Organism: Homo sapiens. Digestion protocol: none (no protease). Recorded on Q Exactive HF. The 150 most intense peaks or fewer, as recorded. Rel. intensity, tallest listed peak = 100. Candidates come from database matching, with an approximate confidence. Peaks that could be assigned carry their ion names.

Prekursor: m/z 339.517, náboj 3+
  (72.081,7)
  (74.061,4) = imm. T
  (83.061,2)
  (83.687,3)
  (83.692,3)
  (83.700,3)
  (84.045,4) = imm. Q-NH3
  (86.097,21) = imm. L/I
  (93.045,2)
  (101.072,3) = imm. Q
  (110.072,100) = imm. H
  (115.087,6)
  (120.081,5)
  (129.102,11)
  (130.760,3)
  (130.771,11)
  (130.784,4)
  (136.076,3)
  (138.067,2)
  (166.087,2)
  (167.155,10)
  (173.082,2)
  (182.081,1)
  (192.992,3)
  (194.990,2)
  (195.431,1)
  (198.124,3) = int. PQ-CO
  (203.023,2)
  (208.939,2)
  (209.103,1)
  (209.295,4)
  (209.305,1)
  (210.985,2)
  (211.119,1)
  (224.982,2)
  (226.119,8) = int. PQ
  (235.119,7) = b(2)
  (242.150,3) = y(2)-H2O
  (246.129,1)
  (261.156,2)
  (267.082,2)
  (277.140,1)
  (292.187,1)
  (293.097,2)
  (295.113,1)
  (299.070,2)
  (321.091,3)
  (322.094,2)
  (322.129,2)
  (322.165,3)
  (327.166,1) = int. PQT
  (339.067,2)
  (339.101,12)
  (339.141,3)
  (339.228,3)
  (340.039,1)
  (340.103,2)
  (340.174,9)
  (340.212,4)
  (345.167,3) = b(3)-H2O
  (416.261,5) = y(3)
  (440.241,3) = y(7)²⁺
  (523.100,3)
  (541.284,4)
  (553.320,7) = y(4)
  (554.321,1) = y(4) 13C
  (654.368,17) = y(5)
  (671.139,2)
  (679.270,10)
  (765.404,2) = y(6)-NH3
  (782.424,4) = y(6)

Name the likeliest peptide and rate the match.
HPQTHRQL
Reliability: confident, 99%

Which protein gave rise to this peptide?
Dedicator of cytokinesis protein 2 (DOCK2, Q92608), residues 1269 to 1276.

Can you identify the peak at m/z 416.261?
It is y(3) at m/z 416.261: the last 3 residues (RQL), charge 1+.

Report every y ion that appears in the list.
y3, y4, y5, y6 and y7.

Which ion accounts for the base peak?
Assignment for m/z 110.072: imm. H, i.e. the immonium ion of histidine.